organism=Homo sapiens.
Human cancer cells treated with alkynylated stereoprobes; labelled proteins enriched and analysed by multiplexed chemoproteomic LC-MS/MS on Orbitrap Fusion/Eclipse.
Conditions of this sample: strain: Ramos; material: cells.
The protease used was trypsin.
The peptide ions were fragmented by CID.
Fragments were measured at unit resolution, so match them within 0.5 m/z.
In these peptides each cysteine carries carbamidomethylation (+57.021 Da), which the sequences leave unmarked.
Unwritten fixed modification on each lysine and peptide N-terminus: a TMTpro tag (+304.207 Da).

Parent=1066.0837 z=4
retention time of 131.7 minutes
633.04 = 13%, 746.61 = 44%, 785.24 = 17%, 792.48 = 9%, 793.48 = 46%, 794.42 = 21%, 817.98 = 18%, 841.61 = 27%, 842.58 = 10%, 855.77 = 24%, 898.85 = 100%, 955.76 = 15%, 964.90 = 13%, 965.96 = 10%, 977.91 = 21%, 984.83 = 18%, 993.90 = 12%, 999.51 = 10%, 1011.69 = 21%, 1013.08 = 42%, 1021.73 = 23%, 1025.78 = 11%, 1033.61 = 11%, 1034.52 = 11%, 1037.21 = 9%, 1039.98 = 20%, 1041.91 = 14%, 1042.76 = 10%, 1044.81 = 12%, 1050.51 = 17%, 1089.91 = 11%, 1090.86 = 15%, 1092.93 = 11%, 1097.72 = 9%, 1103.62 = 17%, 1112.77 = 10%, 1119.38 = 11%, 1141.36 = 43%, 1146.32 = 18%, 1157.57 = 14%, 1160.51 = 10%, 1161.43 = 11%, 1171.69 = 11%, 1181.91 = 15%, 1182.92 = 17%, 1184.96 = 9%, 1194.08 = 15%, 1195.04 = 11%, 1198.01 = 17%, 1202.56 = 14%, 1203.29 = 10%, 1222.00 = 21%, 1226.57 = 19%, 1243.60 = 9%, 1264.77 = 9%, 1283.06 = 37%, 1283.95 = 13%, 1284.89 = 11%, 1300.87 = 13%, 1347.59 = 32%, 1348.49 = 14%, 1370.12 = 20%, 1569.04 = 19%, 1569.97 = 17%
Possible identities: {"MIEDAERDGTLKPGDTIIEPTSGNTGIGLALAAAVR": 0.90}
Modified residues: only the fixed ones; Calculated monoisotopic mass: 4260.2921 Da; Explained intensity: 42%; Backbone bonds with an ion: 8 of 35; Neutral mass: 4260.306 Da
Ions assigned:
633.04 = 13% b8²⁺, 746.61 = 44% none, 785.24 = 17% y17²⁺, 792.48 = 9% none, 793.48 = 46% b4, 794.42 = 21% b4+i, 817.98 = 18% none, 841.61 = 27% y9, 842.58 = 10% y9+i, 855.77 = 24% none, 898.85 = 100% b19³⁺, 955.76 = 15% none, 964.90 = 13% none, 965.96 = 10% none, 977.91 = 21% none, 984.83 = 18% b12²⁺, 993.90 = 12% none, 999.51 = 10% none, 1011.69 = 21% y11, 1013.08 = 42% y21²⁺, 1021.73 = 23% none, 1025.78 = 11% none, 1033.61 = 11% none, 1034.52 = 11% none, 1037.21 = 9% none, 1039.98 = 20% none, 1041.91 = 14% none, 1042.76 = 10% none, 1044.81 = 12% none, 1050.51 = 17% none, 1089.91 = 11% none, 1090.86 = 15% none, 1092.93 = 11% none, 1097.72 = 9% none, 1103.62 = 17% none, 1112.77 = 10% y12, 1119.38 = 11% b15²⁺, 1141.36 = 43% b27³⁺, 1146.32 = 18% none, 1157.57 = 14% none, 1160.51 = 10% none, 1161.43 = 11% none, 1171.69 = 11% none, 1181.91 = 15% none, 1182.92 = 17% none, 1184.96 = 9% none, 1194.08 = 15% none, 1195.04 = 11% none, 1198.01 = 17% none, 1202.56 = 14% none, 1203.29 = 10% none, 1222.00 = 21% none, 1226.57 = 19% none, 1243.60 = 9% none, 1264.77 = 9% b8, 1283.06 = 37% b18²⁺ or b32³⁺, 1283.95 = 13% none, 1284.89 = 11% none, 1300.87 = 13% none, 1347.59 = 32% b19²⁺, 1348.49 = 14% none, 1370.12 = 20% none, 1569.04 = 19% y17, 1569.97 = 17% y17+i